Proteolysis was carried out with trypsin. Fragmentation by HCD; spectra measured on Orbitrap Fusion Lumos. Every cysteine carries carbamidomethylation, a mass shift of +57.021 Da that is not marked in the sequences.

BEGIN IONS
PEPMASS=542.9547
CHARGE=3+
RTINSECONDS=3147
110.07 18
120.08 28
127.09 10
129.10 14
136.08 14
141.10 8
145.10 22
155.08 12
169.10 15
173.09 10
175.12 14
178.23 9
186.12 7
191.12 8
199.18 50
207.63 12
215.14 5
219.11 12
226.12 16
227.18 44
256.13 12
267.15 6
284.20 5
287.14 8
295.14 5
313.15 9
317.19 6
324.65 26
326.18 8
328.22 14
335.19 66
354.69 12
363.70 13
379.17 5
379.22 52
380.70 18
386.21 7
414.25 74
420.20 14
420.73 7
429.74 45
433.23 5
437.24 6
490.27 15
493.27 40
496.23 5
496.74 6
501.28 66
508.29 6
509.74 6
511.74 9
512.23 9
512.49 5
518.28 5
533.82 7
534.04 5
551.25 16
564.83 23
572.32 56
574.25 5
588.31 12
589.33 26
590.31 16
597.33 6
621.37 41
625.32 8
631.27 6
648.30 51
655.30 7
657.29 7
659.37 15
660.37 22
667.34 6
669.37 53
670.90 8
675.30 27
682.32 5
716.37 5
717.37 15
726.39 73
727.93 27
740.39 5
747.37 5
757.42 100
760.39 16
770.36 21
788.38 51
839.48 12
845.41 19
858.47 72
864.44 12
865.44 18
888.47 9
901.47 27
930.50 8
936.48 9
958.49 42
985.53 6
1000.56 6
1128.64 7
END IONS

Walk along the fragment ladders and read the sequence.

With m/z 542.9547 and charge 3+, the precursor has a neutral mass of 1625.842 Da.

y series read C-terminus first; origin at water plus a proton (19.018):
y1 175.12: +156.10 = R
y3 317.19: +142.07 = tentatively A + A
y4 414.25: +97.06 = P
y5 501.28: +87.03 = S
y6 572.32: +71.04 = A
y7 669.37: +97.05 = P
y8 726.39: +57.02 = G
y9 839.48: +113.09 = L/I
Subtracting the last y ion from MH+: 787.37 = unidentified residues

b fragments, read from the N-terminus, starting with one proton (1.007):
b(n) 574.25: +573.24 = unidentified residues
b(n) 675.30: +101.05 = T
b(n) 788.38: +113.08 = L/I
b(n) 901.47: +113.09 = L/I
b(n) 958.49: +57.02 = G

These steps get as far as <gap 573.24>TLLGPASP<gap 142.07>R, leaving the gaps open. Mass does not tell L from I, so L stands for either.

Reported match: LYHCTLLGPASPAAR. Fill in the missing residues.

The gap of 573.24 is LYHC(cam), calculated 573.237.
The gap of 142.07 is AA, calculated 142.074.
Total: 1625.835 Da calculated, 1625.842 Da from the precursor.

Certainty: confident
Peak assignments: 110.07 is immonium H, 136.08 is immonium Y, 175.12 is y1, 207.63 is y4++, 226.12 is internal GPA, 256.13 is internal PAS, 284.20 is internal LLG, 313.15 is internal GPAS, 317.19 is y3, 326.18 is y7-H2O++, 328.22 is internal TLL, 335.19 is y7++, 354.69 is y8-H2O++, 363.70 is y8++, 414.25 is y4, 501.28 is y5, 512.23 is internal HCTL, 572.32 is y6, 574.25 is b4, 657.29 is b5-H2O, 667.34 is y13-NH3++, 669.37 is y7, 675.30 is b5, 726.39 is y8, 770.36 is b6-H2O, 788.38 is b6, 839.48 is y9, 901.47 is b7, 958.49 is b8